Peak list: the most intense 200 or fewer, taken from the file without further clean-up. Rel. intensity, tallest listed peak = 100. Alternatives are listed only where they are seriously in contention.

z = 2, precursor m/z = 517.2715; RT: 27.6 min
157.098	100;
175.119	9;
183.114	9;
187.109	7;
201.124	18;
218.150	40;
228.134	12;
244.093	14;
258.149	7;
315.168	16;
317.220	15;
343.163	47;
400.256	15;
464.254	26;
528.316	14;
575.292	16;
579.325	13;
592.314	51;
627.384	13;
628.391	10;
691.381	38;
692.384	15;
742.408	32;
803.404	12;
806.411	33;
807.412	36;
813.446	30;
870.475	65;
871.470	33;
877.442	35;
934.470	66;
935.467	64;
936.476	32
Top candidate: VGAN(deam)VQM(ox)VAK [toss-up]; VGADVQMVSK [toss-up]
Another sequence also explains some of the peaks.
Measured neutral mass: 1032.528 Da
Ion assignments for the first candidate:
y2 218.150
y3 317.220
y4 464.254
y5 592.314
y6 691.381
y7 806.411
y8 877.442
y9 934.470
b2 157.098
b3 228.134
b4 343.163
y2-NH3 201.124
y4-CH4SO 400.256
y5-CH4SO 528.316
y5-NH3 575.292
y6-CH4SO 627.384
y7-CH4SO 742.408
y8-CH4SO 813.446
y9-CH4SO 870.475
a4 315.168
internal-GAN(deam) 244.093
y6-CH4SO isotope 628.391
y6 isotope 692.384
y9-CH4SO isotope 871.470
y9 isotope 935.467
y9 2nd isotope 936.476

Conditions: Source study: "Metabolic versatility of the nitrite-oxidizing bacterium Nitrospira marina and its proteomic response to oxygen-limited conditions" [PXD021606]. Organism: Nitrospira marina Nb-295. The sample: strain: Nb-295; material: cells. Proteolysis: trypsin. Instrument used: Q Exactive.